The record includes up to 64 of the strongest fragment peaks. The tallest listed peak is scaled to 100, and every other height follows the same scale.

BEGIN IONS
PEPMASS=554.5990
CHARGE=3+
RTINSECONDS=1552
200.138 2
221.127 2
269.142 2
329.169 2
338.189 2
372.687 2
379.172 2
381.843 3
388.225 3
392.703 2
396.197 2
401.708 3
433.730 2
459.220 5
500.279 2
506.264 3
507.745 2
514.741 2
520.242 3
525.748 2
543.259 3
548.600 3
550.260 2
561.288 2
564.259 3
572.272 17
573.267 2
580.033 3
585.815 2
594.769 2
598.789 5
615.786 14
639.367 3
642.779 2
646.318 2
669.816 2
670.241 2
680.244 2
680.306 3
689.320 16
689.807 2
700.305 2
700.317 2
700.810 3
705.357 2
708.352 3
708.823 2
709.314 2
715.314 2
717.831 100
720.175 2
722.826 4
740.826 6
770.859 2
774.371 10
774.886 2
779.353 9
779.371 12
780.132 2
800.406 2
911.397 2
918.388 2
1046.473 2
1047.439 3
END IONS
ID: NLGFSPEDREENVR (0.99)
Mods: none; Precursor error: -3.2 ppm; Explained intensity: 61%; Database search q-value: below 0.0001; Protein match: Bifunctional 3'-phosphoadenosine 5'-phosphosulfate synthase 1 (PAPSS1, O43252); Position in protein: 98-111; Species: Homo sapiens; Precursor neutral mass: 1660.775 Da; Order not fixed by the main ion series: N12-R14
Interpreted peaks: a2 at 200.138 | y3 at 388.225 | y6-H2O^2+ at 392.703 | y6^2+ at 401.708 | y7^2+ at 459.220 | y8-H2O^2+ at 514.741 | p-H2O^3+ at 548.600 | b10-H2O^2+ at 564.259 | y9^2+ at 572.272 | b10^2+ at 573.267 | y10^2+ at 615.786 | y5 at 646.318 | y11-H2O^2+ at 680.306 | y11^2+ at 689.320 | y12-H2O^2+ at 708.823 | y12-NH3^2+ at 709.314 | y12^2+ at 717.831 | y13^2+ at 774.371 | y8 at 1046.473

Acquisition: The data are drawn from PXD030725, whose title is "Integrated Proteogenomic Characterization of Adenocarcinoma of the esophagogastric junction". The analysed material came from Homo sapiens. Sample conditions: material: esophagogastric junction tissue. The digesting enzyme was trypsin. Tandem mass spectra were obtained on autoflex.